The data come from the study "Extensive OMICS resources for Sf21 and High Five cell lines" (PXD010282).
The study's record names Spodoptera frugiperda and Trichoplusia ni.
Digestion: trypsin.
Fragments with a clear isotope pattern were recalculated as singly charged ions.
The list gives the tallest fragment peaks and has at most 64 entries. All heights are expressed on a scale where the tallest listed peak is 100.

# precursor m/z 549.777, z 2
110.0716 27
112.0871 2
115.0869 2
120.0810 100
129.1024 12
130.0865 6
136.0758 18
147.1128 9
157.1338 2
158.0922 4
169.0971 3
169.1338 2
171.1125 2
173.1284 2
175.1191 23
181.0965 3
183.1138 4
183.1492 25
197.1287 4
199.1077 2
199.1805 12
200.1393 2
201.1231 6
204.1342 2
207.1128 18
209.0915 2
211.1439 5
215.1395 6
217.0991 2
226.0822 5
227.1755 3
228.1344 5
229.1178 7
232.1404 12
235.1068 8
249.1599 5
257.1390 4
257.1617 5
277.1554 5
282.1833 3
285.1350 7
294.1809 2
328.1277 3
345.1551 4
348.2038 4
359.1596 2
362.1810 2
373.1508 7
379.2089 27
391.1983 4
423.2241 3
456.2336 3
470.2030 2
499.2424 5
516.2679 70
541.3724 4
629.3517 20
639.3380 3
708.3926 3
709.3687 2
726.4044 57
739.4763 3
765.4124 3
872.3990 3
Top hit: (pyro)-QNFPIHFGR, probability 0.99
PTMs: cyclisation to pyroglutamate on the N-terminus
Calculated monoisotopic mass: 1097.5407 Da
Intensity explained: 67%
Backbone bonds with an ion: 7 of 8
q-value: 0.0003
Order not fixed by the main ion series: Q1-N2
Annotated peaks:
110.0716 27 H immonium
112.0871 2 R-17 immonium
115.0869 2 ?
120.0810 100 F immonium
129.1024 12 ?
130.0865 6 ?
136.0758 18 ?
147.1128 9 ?
157.1338 2 ?
158.0922 4 y1-17
169.0971 3 ?
169.1338 2 ?
171.1125 2 ?
173.1284 2 ?
175.1191 23 y1
181.0965 3 ?
183.1138 4 ?
183.1492 25 int. PI-28
197.1287 4 ?
199.1077 2 ?
199.1805 12 ?
200.1393 2 ?
201.1231 6 ?
204.1342 2 ?
207.1128 18 ?
209.0915 2 ?
211.1439 5 int. PI
215.1395 6 ?
217.0991 2 ?
226.0822 5 b2
227.1755 3 ?
228.1344 5 ?
229.1178 7 ?
232.1404 12 y2
235.1068 8 ?
249.1599 5 ?
257.1390 4 int. HF-28
257.1617 5 ?
277.1554 5 ?
282.1833 3 ?
285.1350 7 int. HF
294.1809 2 ?
328.1277 3 ?
345.1551 4 a3
348.2038 4 int. PIH
359.1596 2 ?
362.1810 2 y3-17
373.1508 7 b3
379.2089 27 y3
391.1983 4 ?
423.2241 3 ?
456.2336 3 ?
470.2030 2 b4
499.2424 5 y4-17
516.2679 70 y4
541.3724 4 ?
629.3517 20 y5
639.3380 3 ?
708.3926 3 ?
709.3687 2 ?
726.4044 57 y6
739.4763 3 ?
765.4124 3 ?
872.3990 3 ?